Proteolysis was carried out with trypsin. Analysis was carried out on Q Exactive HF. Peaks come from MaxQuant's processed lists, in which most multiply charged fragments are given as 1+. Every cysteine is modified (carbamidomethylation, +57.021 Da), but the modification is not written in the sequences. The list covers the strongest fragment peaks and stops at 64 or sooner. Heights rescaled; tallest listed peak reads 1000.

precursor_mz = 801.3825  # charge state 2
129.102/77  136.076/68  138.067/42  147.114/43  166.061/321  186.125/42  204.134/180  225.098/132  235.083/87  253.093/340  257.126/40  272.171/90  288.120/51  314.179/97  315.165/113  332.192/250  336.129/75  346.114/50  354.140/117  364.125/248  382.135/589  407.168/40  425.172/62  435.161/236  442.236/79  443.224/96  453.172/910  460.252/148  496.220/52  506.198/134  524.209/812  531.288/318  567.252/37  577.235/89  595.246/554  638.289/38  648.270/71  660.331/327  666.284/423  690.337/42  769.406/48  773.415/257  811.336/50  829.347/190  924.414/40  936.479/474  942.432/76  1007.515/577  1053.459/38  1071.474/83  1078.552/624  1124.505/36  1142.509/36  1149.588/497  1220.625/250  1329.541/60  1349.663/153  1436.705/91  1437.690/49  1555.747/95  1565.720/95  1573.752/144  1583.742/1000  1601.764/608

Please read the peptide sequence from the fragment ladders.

The precursor ion at m/z 801.3825 carries charge 2+, so its neutral mass is 1600.750 Da.

Beginning at water plus a proton (19.018), read the y ions from the C-terminus:
y1 147.114: +128.096 = K
y2 204.134: +57.020 = G
y3 332.192: +128.058 = Q
y4 460.252: +128.060 = Q
y5 531.288: +71.036 = A
y6 660.331: +129.043 = E
y7 773.415: +113.084 = L/I
y8 936.479: +163.064 = Y
y9 1007.515: +71.036 = A
y10 1078.552: +71.037 = A
y11 1149.588: +71.036 = A
y12 1220.625: +71.037 = A
y13 1349.663: +129.038 = E
y14 1436.705: +87.042 = S
What is left from the last y ion to MH+: 165.05 = H with the terminal +27.99

Reading the b ions from the N-terminus, with a proton (1.007) as the start:
b1 166.061: +165.054 = H with the terminal +27.99
b2 253.093: +87.032 = S
b3 382.135: +129.042 = E
b4 453.172: +71.037 = A
b5 524.209: +71.037 = A
b6 595.246: +71.037 = A
b7 666.284: +71.038 = A
b8 829.347: +163.063 = Y
b9 942.432: +113.085 = L/I
b10 1071.474: +129.042 = E
b11 1142.509: +71.035 = A

Match: (fo)-HSEAAAAYIEAQQGK, calculated mass 1600.748 Da. These steps cannot tell L from I.

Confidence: 90%
What each peak is: 129.102 = y1-H2O, 136.076 = immonium Y, 138.067 = a1, 147.114 = y1, 166.061 = b1, 186.125 = y2-H2O, 204.134 = y2, 225.098 = a2, 235.083 = b2-H2O, 253.093 = b2, 257.126 = int. QQ, 288.120 = int. SEA, 314.179 = y3-H2O, 315.165 = y3-NH3, 332.192 = y3, 354.140 = a3, 364.125 = b3-H2O, 382.135 = b3, 435.161 = b4-H2O, 443.224 = y4-NH3, 453.172 = b4, 460.252 = y4, 506.198 = b5-H2O, 524.209 = b5, 531.288 = y5, 567.252 = a6, 577.235 = b6-H2O, 595.246 = b6, 638.289 = a7, 648.270 = b7-H2O, 660.331 = y6, 666.284 = b7, 773.415 = y7, 811.336 = b8-H2O, 829.347 = b8, 924.414 = b9-H2O, 936.479 = y8, 942.432 = b9, 1007.515 = y9, 1053.459 = b10-H2O, 1071.474 = b10, 1078.552 = y10, 1124.505 = b11-H2O, 1142.509 = b11, 1149.588 = y11, 1220.625 = y12, 1349.663 = y13, 1436.705 = y14, 1601.764 = precursor